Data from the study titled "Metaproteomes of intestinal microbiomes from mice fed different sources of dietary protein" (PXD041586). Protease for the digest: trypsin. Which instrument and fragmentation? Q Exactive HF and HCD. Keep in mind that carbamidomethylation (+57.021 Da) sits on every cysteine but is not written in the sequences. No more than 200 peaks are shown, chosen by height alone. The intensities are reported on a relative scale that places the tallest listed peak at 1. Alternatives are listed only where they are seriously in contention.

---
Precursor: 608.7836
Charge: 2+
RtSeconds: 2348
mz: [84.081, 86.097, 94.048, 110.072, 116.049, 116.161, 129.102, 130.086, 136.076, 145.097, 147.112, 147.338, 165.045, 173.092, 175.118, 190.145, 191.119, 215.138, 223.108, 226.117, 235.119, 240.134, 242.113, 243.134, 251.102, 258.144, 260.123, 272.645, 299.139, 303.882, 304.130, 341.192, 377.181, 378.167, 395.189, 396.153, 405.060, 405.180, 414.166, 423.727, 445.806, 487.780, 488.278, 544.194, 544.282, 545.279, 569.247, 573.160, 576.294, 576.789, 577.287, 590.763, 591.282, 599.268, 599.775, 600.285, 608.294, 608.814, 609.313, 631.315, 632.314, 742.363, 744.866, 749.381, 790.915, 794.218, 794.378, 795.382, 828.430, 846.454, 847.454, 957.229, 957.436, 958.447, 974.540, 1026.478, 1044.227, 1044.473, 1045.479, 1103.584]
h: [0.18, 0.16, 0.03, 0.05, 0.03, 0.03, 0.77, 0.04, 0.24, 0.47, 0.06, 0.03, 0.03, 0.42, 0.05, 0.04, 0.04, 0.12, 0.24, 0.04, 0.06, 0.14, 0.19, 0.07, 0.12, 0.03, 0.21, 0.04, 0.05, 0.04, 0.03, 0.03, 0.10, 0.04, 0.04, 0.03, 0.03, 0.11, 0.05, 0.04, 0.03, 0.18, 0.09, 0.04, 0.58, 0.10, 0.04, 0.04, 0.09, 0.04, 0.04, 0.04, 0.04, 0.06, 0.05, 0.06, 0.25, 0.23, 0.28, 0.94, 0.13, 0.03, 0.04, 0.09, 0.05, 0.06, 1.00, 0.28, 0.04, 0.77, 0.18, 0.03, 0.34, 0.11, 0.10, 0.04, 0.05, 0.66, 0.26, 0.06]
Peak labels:
- 175.118: y1 +R
- 544.282: y5
- 272.645: y5²⁺
- 631.315: y6 +S
- 794.378: y7 +Y
- 957.436: y8 +Y
- 1044.473: y9 +S
- 173.092: b2 +TA
- 260.123: b3 +S
- 242.113: b3-H2O
- 405.180: b4-H2O
- 145.097: a2
- 223.108: int. SY-CO
- 251.102: int. SY
- 396.153: int. SYY-H2O
- 414.166: int. SYY
- 136.076: immonium Y
- 632.314: y6 isotope
- 795.382: y7 isotope
- 958.447: y8 isotope
- 1045.479: y9 isotope
Suggested sequence: TASYYSPSGQR (prob. 99%)
PTMs: none
Chemical formula: C52H77N15O19
Precursor mass error: +0.5 ppm
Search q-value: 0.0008
Protein match: Intelectin-1a (Itln1, O88310)
Precursor neutral mass: 1215.553 Da
Order not shown by the fragments: T1-A2, P7-Q10